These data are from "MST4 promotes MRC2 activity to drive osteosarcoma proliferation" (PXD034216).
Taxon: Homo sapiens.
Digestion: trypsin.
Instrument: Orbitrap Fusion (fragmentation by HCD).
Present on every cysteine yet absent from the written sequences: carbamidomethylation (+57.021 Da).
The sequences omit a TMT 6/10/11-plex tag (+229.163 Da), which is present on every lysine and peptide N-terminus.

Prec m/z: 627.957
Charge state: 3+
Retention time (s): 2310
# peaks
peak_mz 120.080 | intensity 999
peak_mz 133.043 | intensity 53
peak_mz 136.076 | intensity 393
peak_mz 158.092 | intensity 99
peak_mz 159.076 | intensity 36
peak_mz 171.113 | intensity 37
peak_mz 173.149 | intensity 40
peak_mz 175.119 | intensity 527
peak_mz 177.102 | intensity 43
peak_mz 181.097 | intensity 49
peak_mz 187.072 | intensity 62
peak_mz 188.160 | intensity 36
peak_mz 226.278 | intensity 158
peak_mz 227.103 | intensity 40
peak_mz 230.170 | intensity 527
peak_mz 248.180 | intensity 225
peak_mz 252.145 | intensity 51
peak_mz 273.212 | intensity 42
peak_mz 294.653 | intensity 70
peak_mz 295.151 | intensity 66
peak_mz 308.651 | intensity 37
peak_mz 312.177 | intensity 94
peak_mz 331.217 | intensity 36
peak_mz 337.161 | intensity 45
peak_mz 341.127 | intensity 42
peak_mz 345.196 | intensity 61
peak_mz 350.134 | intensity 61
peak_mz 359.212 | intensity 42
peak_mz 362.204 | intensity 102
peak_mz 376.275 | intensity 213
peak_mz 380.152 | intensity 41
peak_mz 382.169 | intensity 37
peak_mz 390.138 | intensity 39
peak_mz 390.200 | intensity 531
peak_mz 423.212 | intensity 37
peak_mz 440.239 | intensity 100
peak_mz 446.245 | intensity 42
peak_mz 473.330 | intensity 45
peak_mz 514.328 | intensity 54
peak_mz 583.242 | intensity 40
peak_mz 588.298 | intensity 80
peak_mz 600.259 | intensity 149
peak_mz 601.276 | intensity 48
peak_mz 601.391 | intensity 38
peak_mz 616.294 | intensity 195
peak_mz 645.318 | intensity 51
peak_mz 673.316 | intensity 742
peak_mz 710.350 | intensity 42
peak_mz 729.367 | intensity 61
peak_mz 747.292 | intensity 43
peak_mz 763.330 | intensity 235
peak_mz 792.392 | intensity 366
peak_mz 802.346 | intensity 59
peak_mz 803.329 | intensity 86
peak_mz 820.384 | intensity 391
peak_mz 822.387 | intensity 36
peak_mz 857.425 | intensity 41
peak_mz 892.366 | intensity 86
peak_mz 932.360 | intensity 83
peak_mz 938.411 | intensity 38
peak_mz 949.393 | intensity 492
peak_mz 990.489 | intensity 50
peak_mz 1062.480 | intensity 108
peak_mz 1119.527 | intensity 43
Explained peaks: 175.119 -> y1, 312.177 -> y2, 440.239 -> y3, 763.330 -> y5, 382.169 -> y5(2+), 892.366 -> y6, 949.393 -> y7, 1062.480 -> y8, 390.200 -> b1, 616.294 -> b3, 673.316 -> b4, 820.384 -> b5, 990.489 -> b7, 1119.527 -> b8, 158.092 -> y1-NH3, 295.151 -> y2-NH3, 423.212 -> y3-NH3, 583.242 -> y4-NH3, 932.360 -> y7-NH3, 362.204 -> a1, 588.298 -> a3, 645.318 -> a4, 792.392 -> a5, 159.076 -> EG-CO internal, 171.113 -> LG internal, 187.072 -> EG internal, 227.103 -> PE internal, 350.134 -> GEY internal, 120.080 -> imm. F, 133.043 -> imm. C(cam), 136.076 -> imm. Y, 230.170 -> intact tag
Leading candidate: CPEGFLGEYCQHR
Est. probability: 0.99
PTMs: only the fixed ones | Molecular formula: C78[13C]4H121N22[15N]O24S2 | Monoisotopic mass: 1880.8501 Da | Matched intensity: 77% | Cleavages seen: 10 of 12 | Observed mass: 1880.849 Da | Order not shown by the fragments: P2-E3, Y9-C10